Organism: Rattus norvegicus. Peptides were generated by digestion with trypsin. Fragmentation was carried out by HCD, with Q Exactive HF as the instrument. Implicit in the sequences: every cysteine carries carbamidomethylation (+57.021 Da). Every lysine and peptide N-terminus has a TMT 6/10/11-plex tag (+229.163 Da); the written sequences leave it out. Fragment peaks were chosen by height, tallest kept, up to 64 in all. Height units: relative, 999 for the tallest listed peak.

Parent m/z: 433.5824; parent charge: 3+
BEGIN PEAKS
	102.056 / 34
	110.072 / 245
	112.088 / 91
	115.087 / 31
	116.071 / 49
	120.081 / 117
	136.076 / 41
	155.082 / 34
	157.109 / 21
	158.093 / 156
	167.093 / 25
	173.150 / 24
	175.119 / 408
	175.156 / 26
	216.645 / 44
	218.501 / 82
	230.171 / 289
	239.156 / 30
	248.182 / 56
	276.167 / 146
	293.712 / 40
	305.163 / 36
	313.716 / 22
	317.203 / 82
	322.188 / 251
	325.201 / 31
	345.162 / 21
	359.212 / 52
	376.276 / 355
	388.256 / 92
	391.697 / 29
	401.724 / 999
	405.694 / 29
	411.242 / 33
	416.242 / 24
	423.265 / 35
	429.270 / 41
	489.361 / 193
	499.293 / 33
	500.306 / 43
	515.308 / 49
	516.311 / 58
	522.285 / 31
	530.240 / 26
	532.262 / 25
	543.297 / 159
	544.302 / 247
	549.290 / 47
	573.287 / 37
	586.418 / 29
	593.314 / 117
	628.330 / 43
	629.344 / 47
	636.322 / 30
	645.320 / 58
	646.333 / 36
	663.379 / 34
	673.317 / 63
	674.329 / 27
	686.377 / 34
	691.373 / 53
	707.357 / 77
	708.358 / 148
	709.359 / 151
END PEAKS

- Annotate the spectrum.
  y1+ +K (376.276), y2+ +L (489.361), y3++ +H (313.716), b1+ +E (359.212), b4+ +PCG (673.317), b5++ +H (405.694), a4+ (645.320), imm. E (102.056), imm. H (110.072), whole tag (230.171)

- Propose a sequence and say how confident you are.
  EPCGHLK (good)

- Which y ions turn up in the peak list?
  y1, y2 and y3.

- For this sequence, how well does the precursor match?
  The error is +2.7 ppm relative to the theoretical m/z of 433.5812.